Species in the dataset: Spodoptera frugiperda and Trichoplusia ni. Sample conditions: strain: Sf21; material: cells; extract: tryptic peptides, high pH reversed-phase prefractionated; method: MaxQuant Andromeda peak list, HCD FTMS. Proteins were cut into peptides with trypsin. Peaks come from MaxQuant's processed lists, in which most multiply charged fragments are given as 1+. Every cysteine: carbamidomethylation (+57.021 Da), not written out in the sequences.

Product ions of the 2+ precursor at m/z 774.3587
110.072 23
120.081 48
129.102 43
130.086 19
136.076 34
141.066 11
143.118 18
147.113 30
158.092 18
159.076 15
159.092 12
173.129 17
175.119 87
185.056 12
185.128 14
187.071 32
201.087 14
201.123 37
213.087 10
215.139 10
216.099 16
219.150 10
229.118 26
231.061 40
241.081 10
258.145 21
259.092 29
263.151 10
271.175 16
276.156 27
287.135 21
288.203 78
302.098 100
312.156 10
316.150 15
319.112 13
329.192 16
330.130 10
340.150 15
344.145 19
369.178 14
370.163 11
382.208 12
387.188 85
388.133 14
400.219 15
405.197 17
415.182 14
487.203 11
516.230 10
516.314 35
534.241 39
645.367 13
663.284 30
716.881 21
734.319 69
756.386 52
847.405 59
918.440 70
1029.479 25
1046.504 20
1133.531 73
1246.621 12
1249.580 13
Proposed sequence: AN(deam)DLSQALAEEEEK
ID confidence: firm, 98%
PTMs: deamidation on N2
Theoretical neutral mass: 1546.6999 Da
Explained intensity: 64%
Measured neutral mass: 1546.703 Da
Order not shown by the fragments: A1-N2
Ions assigned: y1-H2O (129.102); y1-NH3 (130.086); y1 (147.113); a2 (159.076); int LS-CO (173.129); int AL (185.128); b2 (187.071); int AE (201.087); int LS (201.123); int SQ (216.099); int DL (229.118); int N(deam)D (231.061); int EE-H2O (241.081); y2-H2O (258.145); int EE (259.092); y2 (276.156); int SQA (287.135); b3 (302.098); int DLS (316.150); int AEE (330.130); int N(deam)DL (344.145); y3-H2O (387.188); int EEE (388.133); int LSQA (400.219); y3 (405.197); b4 (415.182); y4-H2O (516.230); y4 (534.241); y5 (663.284); y6 (734.319); y7 (847.405); y8 (918.440); y9-NH3 (1029.479); y9 (1046.504); y10 (1133.531); y11 (1246.621)